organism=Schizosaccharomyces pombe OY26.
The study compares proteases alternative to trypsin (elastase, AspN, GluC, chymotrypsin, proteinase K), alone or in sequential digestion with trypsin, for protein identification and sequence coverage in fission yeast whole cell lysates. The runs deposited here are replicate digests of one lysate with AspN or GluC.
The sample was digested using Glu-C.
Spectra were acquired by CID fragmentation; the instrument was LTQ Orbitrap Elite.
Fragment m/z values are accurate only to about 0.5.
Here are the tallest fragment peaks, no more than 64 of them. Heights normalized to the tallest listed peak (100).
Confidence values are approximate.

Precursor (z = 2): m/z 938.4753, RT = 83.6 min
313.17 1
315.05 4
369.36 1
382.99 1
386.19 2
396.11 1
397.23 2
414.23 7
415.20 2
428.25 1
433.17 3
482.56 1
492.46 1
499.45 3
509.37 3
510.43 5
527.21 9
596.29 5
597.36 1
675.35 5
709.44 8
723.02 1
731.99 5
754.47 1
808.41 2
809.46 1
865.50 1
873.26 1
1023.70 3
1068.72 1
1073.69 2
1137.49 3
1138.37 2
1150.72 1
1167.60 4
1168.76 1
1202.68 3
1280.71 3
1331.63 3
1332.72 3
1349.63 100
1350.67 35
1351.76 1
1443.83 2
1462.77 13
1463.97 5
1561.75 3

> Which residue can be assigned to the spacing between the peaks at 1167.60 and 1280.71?
Between the peaks lies a gap of 113.11, matching leucine or isoleucine (L/I), for which the residue mass is 113.08.

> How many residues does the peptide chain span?
16 residues long.

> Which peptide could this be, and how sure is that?
TNVVIPDNSQVIYREE 99%

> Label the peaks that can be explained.
433.17 y3 +REE, 596.29 y4 +Y, 709.44 y5 +I, 808.41 y6 +V, 1023.70 y8 +SQ, 1137.49 y9 +N, 1349.63 y11 +PD, 675.35 y11(2+), 1462.77 y12 +I, 731.99 y12(2+), 1561.75 y13 +V, 315.05 b3 +TNV, 414.23 b4 +V, 527.21 b5 +I, 1167.60 b11, 1280.71 b12 +I, 1443.83 b13 +Y, 1331.63 y11-18, 397.23 b4-17, 509.37 b5-18, 510.43 b5-17, 499.45 a5, 597.36 y4 13C, 809.46 y6 13C, 1138.37 y9 13C, 1168.76 b11 13C, 1332.72 y11-18 13C, 1350.67 y11 13C